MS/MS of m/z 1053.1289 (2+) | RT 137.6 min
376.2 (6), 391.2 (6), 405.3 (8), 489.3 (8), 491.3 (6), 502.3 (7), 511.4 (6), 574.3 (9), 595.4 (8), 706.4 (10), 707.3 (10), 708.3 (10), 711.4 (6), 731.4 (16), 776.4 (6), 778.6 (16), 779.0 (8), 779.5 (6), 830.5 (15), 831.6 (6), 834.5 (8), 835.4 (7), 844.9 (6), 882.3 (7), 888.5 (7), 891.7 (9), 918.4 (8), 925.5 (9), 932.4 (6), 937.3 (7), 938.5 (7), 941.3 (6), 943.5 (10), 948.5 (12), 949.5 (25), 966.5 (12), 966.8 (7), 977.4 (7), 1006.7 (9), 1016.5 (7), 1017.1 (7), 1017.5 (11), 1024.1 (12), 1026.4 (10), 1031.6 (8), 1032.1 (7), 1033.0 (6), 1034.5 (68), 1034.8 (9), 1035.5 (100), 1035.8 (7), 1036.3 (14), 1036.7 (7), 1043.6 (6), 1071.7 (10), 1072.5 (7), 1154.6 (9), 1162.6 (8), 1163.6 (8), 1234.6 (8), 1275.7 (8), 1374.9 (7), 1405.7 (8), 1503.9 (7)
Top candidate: (itraq8)-ALIEVLQPLIAEHQAR (high)
Calculated mass: 2104.2311 Da
Matched intensity: 33%
Cleavages seen: 9 of 15
Organism: Homo sapiens
Neutral mass: 2104.243 Da
Stretches of unproven order: P8-I10, A11-E12, H13-R16
Ion assignments: b1 (376.2) | b2 (489.3) | y4 (511.4) | a3 (574.3) | y6 (711.4) | b4 (731.4) | b5 (830.5) | b5+i (831.6) | b6-H2O (925.5) | b6 (943.5) | y9-H2O (1016.5) | y9-NH3 (1017.5) | y9 (1034.5) | a7 (1043.6) | b7 (1071.7) | b7+i (1072.5) | y10 (1162.6) | y11 (1275.7) | y12 (1374.9) | y13 (1503.9)

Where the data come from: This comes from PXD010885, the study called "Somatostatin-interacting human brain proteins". Material from Homo sapiens was analysed. Experimental condition: material: brain frontal lobe extract; clinical group: non-dementia postmortem; extract: streptavidin affinity capture eluate with biotinylated somatostatin peptide baits; mixed baits: SST28, SST14, SST14Δ7–10 control. Digestion enzyme: trypsin. Instrument: Orbitrap Fusion ETD, CID. The fragment scans are low resolution (about ±0.5 m/z).